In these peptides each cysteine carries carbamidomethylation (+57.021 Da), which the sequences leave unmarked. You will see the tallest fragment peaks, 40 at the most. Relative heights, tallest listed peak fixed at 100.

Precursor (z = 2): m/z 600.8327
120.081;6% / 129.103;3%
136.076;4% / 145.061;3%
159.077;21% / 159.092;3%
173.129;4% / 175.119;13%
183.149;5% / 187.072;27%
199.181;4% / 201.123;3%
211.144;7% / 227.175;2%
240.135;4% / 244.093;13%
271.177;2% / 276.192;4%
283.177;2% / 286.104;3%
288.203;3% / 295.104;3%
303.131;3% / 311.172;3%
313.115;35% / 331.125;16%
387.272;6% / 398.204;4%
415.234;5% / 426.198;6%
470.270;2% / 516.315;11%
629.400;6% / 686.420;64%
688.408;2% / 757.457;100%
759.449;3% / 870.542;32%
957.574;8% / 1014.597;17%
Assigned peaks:
175.119: y1
288.203: y2
387.272: y3
516.315: y4
629.400: y5
686.420: y6
757.457: y7
870.542: y8
957.574: y9
1014.597: y10
187.072: b2
244.093: b3
331.125: b4
271.177: y2-NH3
313.115: b4-H2O
426.198: b5-H2O
159.077: a2
303.131: a4
145.061: GS internal
173.129: SI-CO internal
201.123: SI internal
Hits:
1. DAGSIAGLEVLR, near certain
PTMs: none; Mass error: -0.1 ppm; Observed mass: 1199.651 Da; Order taken from the database: D1-A2

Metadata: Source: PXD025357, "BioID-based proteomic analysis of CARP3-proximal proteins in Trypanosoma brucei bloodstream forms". Sampled organism(s): Trypanosoma brucei. Sample conditions: material: cells; time: bloodstream form. Protease: trypsin. Measured on Q Exactive. The software merged each recognised isotope cluster into one peak at charge 1.